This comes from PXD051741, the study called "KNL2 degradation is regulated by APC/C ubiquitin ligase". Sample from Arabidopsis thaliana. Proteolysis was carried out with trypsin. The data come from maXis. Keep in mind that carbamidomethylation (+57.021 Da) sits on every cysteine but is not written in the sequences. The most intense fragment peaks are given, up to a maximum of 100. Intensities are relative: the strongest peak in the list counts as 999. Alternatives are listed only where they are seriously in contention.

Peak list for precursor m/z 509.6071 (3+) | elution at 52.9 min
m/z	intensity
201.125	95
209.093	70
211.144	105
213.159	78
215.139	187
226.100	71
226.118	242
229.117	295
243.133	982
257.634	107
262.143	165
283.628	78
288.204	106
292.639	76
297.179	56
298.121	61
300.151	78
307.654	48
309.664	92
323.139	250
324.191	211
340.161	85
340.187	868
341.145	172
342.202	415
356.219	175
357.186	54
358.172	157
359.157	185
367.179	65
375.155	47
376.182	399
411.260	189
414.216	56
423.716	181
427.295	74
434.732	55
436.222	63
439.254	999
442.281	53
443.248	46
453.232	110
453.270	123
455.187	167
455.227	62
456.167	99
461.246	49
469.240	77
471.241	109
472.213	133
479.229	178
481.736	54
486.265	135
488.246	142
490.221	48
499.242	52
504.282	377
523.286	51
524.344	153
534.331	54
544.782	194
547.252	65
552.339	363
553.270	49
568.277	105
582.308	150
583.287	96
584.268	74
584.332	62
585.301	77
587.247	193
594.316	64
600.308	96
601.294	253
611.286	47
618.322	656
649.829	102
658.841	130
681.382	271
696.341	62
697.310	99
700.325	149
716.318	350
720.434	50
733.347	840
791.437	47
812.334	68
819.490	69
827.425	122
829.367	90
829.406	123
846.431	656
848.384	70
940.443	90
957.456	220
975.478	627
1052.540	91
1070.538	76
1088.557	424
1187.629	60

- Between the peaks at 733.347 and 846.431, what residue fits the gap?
  For a gap of 113.084, the match is leucine or isoleucine (L/I), with residue mass 113.084.

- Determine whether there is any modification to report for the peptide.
  No, nothing to report.

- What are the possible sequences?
  1. PIEVLELDNKNDK (confidence 99%)

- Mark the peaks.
  201.125,internal EV-CO
211.144,b2
213.159,internal VL
215.139,internal IE-CO
229.117,internal EV
243.133,internal IE
262.143,y2
309.664,y5(2+)
324.191,internal IEV-H2O
340.187,b3
342.202,internal IEV
356.219,internal LEL
357.186,internal NKN
358.172,y3-H2O
359.157,y3-NH3
367.179,y6(2+)
376.182,y3
411.260,a4
423.716,y7(2+)
439.254,b4
471.241,internal EVLE
472.213,internal DNKN
479.229,y8-H2O(2+)
486.265,y4-H2O
488.246,y8(2+)
504.282,y4
524.344,a5
534.331,b5-H2O
544.782,y9(2+)
552.339,b5
594.316,y10(2+)
600.308,y5-H2O
601.294,y5-NH3
618.322,y5
649.829,y11-H2O(2+)
658.841,y11(2+)
681.382,b6
716.318,y6-NH3
733.347,y6
829.406,y7-NH3
846.431,y7
957.456,y8-H2O
975.478,y8
1070.538,y9-H2O
1088.557,y9
1187.629,y10

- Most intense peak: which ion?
  The annotation at m/z 439.254 is b4, which stands for the first 4 residues (PIEV), charge 1+.

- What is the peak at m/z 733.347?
  The annotation at m/z 733.347 is y6, which stands for the last 6 residues (DNKNDK), charge 1+.